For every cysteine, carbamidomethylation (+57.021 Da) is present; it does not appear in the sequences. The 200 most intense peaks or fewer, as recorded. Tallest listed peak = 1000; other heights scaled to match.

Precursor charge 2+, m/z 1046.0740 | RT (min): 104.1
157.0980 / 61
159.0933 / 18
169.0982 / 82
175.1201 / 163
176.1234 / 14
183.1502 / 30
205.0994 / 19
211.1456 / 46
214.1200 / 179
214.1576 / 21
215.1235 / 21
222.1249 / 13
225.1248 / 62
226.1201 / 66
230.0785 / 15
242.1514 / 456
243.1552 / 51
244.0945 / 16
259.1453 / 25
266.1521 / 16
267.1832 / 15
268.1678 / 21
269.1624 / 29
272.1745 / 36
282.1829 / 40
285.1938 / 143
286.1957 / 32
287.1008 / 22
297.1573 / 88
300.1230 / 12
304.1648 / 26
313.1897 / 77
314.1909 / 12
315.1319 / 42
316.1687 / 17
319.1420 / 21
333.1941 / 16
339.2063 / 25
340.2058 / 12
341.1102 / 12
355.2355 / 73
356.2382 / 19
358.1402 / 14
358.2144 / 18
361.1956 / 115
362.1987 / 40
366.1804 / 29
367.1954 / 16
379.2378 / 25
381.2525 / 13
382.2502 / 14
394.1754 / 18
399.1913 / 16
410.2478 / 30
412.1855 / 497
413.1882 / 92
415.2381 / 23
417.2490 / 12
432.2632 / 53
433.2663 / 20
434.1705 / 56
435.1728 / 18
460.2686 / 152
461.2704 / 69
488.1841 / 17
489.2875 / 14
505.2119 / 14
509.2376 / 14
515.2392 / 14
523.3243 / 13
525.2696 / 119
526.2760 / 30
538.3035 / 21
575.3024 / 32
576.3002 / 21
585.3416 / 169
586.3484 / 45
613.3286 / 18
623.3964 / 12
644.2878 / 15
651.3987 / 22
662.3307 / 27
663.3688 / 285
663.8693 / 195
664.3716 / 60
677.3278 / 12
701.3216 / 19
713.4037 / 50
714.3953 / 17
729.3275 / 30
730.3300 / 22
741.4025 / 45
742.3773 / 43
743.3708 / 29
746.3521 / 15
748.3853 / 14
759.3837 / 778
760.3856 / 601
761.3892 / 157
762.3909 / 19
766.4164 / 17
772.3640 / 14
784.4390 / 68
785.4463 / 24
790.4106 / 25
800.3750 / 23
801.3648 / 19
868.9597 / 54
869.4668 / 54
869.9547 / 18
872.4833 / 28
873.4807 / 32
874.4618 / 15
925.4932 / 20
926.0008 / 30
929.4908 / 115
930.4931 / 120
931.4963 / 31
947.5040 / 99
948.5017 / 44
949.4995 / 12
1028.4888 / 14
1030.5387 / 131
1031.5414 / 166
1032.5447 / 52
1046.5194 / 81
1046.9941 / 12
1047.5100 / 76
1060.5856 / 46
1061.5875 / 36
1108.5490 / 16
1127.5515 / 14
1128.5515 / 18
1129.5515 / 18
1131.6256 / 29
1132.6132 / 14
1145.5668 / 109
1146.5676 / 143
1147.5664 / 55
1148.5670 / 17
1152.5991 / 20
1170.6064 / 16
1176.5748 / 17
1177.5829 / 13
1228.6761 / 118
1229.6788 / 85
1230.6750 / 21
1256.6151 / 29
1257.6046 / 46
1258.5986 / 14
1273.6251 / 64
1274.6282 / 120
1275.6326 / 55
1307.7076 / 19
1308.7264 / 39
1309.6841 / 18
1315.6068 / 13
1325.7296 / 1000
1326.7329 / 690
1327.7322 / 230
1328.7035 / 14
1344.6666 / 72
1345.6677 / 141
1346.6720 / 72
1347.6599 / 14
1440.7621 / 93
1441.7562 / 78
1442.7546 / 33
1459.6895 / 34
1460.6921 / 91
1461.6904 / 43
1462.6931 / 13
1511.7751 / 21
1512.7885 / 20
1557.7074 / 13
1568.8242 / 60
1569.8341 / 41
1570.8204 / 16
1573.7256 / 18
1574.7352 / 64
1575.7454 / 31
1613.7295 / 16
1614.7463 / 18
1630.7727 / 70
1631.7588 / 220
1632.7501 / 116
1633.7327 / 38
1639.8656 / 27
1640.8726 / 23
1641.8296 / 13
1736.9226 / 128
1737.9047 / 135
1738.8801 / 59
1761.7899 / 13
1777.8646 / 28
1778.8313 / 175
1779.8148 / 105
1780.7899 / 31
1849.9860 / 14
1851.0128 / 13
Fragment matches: y1 at 175.12; y2 at 304.16; y3 at 417.25; y5 at 585.34; y6 at 713.40; y7 at 784.44; y8 at 947.50; y9 at 1060.59; y10 at 1131.63; y11 at 1228.68; y12 at 1325.73; y12^2 at 663.37; y13 at 1440.76; y15 at 1568.82; y16 at 1639.87; y17 at 1736.92; y17^2 at 868.96; y18 at 1849.99; y18^2 at 925.49; b2 at 242.15; b3 at 355.24; b5 at 523.32; b8 at 766.42; b13 at 1307.71; y8-18 at 929.49; b2-17 at 225.12; a2 at 214.16; internal PAG at 226.12; internal GAD at 244.09; internal PPA at 266.15; internal LPA at 282.18; internal AQP at 297.16; internal AGAD at 315.13; internal QLP at 339.21; internal PPAL at 379.24; internal PAGAD at 412.19; internal PAGADP at 509.24; y1 iso1 at 176.12; b2 iso1 at 243.16; b3 iso1 at 356.24; internal PAGAD iso1 at 413.19; y5 iso1 at 586.35; y12^2 iso1 at 663.87; y12^2 iso2 at 664.37; y7 iso1 at 785.45; y17^2 iso1 at 869.47; y18^2 iso1 at 926.00; y8-18 iso1 at 930.49; y8-18 iso2 at 931.50; y8 iso1 at 948.50; y8 iso2 at 949.50; y9 iso1 at 1061.59; y11 iso1 at 1229.68; y11 iso2 at 1230.68; y12 iso1 at 1326.73; y12 iso2 at 1327.73; y13 iso1 at 1441.76; y13 iso2 at 1442.75; y15 iso1 at 1569.83; y16 iso1 at 1640.87
Sequence: LQLPAGADPPALYAQPALER (almost certain, 99%)
Mods: none; Calculated monoisotopic mass: 2090.1160 Da; Error: +8.3 ppm; Cleavages seen: 16 of 19; Measured neutral mass: 2090.133 Da; Order taken from the database: L1-Q2, G6-A7, P16-A17
Likely co-fragmented peptide: GVGVFGNDAQDTGIPSDVWR (2+, m/z 1045.51): b2 at 157.10; b3 at 214.12; b4 at 313.19; y3 at 460.27; y4 at 575.30; y5 at 662.33; b8 at 746.35; y6 at 759.38; y9 at 1030.54; y10 at 1145.57; y11 at 1273.63; y12 at 1344.67; y13 at 1459.69

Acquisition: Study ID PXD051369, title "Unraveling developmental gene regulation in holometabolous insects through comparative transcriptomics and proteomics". Sample species: Bombyx mori. Sample details: material: whole animal; time: egg, freshly laid (white); stage: egg. Digestion enzyme: trypsin. Fragmentation was carried out by HCD, with Orbitrap Exploris 480 as the instrument.